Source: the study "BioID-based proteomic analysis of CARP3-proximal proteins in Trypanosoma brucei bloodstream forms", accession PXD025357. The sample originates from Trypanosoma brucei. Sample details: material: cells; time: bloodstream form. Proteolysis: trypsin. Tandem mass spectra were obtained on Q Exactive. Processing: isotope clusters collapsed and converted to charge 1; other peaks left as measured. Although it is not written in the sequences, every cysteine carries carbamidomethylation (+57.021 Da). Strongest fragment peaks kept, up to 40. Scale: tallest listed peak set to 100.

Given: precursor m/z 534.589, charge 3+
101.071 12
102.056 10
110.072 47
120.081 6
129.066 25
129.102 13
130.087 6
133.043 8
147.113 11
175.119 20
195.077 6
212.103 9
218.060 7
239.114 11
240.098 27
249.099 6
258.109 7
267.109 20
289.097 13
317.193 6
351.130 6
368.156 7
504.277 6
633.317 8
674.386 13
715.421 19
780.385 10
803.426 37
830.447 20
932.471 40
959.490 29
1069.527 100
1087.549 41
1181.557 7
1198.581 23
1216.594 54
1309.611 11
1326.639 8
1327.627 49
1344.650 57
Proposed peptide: EQQEQEDRELAAR
Confidence in the match: very high
Calculated monoisotopic mass: 1600.7441 Da
Share of listed intensity explained: 48%
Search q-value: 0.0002
Stretches of unproven order: E1-Q2, R8-L10
Fragment matches: 175.119 is y1, 317.193 is y3, 715.421 is y6, 830.447 is y7, 959.490 is y8, 1087.549 is y9, 1216.594 is y10, 1344.650 is y11, 258.109 is b2, 1198.581 is y10-H2O, 1326.639 is y11-H2O, 1327.627 is y11-NH3, 240.098 is b2-H2O, 368.156 is b3-H2O, 102.056 is a1, 101.071 is imm. Q